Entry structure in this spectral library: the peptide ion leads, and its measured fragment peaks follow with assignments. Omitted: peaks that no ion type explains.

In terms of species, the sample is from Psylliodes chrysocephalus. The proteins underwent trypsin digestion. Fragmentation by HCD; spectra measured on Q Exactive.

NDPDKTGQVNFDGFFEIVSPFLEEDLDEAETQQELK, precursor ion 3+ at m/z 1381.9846
332.160;165(int SPF) 341.182;235(int PDK) 389.239;168(y3)
390.203;152(int FEI) 487.256;184(int PFLE) 517.298;325(y4)
645.368;251(y5) 671.297;145(b6) 731.320;209(int PFLEED)
746.405;620(y6) 768.336;261(b14++) 841.870;176(b15++)
856.377;233(b8) 875.448;558(y7) 897.404;240(b16-H2O++)
897.889;283(b16-NH3++) 906.397;794(b16++) 946.483;628(y8)
954.430;223(b17-NH3++) 955.447;540(b9) 962.942;362(b17++)
1008.970;149(y17-NH3++) 1017.482;961(y17++) 1047.482;150(b19-NH3++)
1052.478;158(b10-NH3) 1055.987;147(b19++) 1060.996;425(y18++)
1069.498;243(b10) 1075.528;465(y9) 1190.550;797(y10)
1303.636;497(y11) 1418.667;526(y12) 1535.667;275(b14)
1547.719;534(y13) 1676.748;727(y14) 1682.735;190(b15)
1789.840;276(y15) 1811.764;209(b16) 1924.852;190(b17)
1936.891;169(y16) 2023.956;363(b18) 2033.955;999(y17)
2110.989;244(b19) 2120.983;697(y18) 2220.043;208(y19)
How sure: confident, 99%

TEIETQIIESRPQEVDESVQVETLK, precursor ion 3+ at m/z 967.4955
203.103;304(a2) 213.086;51(b2-H2O) 215.139;62(int TL)
230.113;75(int TQ) 231.098;938(b2) 243.133;157(int EI)
260.196;32(y2) 326.170;64(b3-H2O) 341.144;61(int ETQ-H2O)
343.198;55(int TQI) 344.181;291(b3) 359.155;61(int ETQ)
361.243;75(y3) 445.228;33(a4) 454.229;68(int PQEV)
455.215;57(b4-H2O) 472.239;72(int IETQ) 473.225;205(b4)
490.291;107(y4) 556.259;88(b5-H2O) 574.272;97(b5)
589.352;65(y5) 684.315;112(b6-H2O) 702.330;113(b6)
717.412;35(y6) 797.400;68(b7-H2O) 798.393;33(b7-NH3)
800.907;27(y14++) 815.417;153(b7) 878.954;97(y15++)
922.476;339(y16++) 961.493;33(precursor-H2O+++) 961.816;30(precursor-NH3+++)
977.980;26(y17-H2O++) 986.994;438(y17++) 1032.558;108(y9)
1043.538;999(y18++) 1091.069;30(y19-H2O++) 1100.080;592(y19++)
1147.575;79(y10) 1155.104;27(y20-H2O++) 1155.599;127(y20-NH3++)
1164.113;327(y20++) 1197.609;25(b21-NH3++) 1214.637;604(y21++)
1246.655;29(y11) 1270.134;89(y22-H2O++) 1270.651;184(y22-NH3++)
1279.157;402(y22++) 1300.662;55(b11) 1327.174;29(y23-NH3++)
1335.700;255(y23++) 1600.791;63(y14)
How sure: confident, 99%

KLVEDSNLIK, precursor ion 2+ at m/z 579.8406
84.081;579(imm. K-NH3) 86.097;891(imm. L/I) 101.108;53(a1)
129.102;999(y1-H2O) 130.087;222(y1-NH3) 147.113;580(y1)
242.186;126(b2) 260.197;231(y2) 571.324;83(precursor-NH3++)
786.394;115(b7) 818.425;152(y7) 917.496;384(y8)
1030.569;200(y9)
How sure: confident, 99%

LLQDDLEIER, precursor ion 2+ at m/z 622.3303
86.097;659(imm. L/I) 101.071;329(imm. Q) 102.056;65(imm. E)
175.119;207(y1) 199.180;999(a2) 215.138;52(int LE-CO)
216.098;31(int QD-CO) 225.123;30(int LE-H2O) 227.175;337(b2)
242.150;111(int LQ) 243.134;30(int LE) 244.093;85(int QD)
287.133;14(y2-NH3) 304.161;210(y2) 355.233;48(b3)
357.177;17(int LQD) 359.119;33(int QDD) 417.246;242(y3)
473.191;18(int DDLE) 500.240;410(y8-H2O++) 509.247;89(y8++)
528.279;51(y4-H2O) 546.288;391(y4) 565.786;47(y9++)
568.267;18(b5-NH3) 659.371;345(y5) 774.398;206(y6)
889.426;546(y7) 999.477;100(y8-H2O) 1000.460;195(y8-NH3)
1017.484;645(y8) 1130.570;81(y9)
How sure: confident, 99%

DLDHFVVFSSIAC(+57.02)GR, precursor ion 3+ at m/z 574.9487
120.081;832(imm. F) 157.133;59(int IA-CO) 175.119;77(y1)
185.129;52(int IA) 201.123;134(a2) 207.113;40(int FS-CO)
217.097;36(int FS-H2O) 219.149;42(int FV-CO) 232.075;41(int AC(+57.02))
232.140;106(y2) 235.107;39(int FS) 247.144;36(int FV)
288.649;40(y5++) 375.144;50(y3-NH3) 392.171;249(y3)
446.180;34(y4-NH3) 463.208;999(y4) 481.204;125(b4)
499.231;83(int DHFV) 600.277;86(a5) 628.270;260(b5)
663.324;301(y6) 699.350;49(a6) 727.341;465(b6)
750.356;320(y7) 798.411;34(a7) 826.409;445(b7)
897.427;98(y8) 973.476;82(b8) 1042.496;44(b9-H2O)
How sure: confident, 99%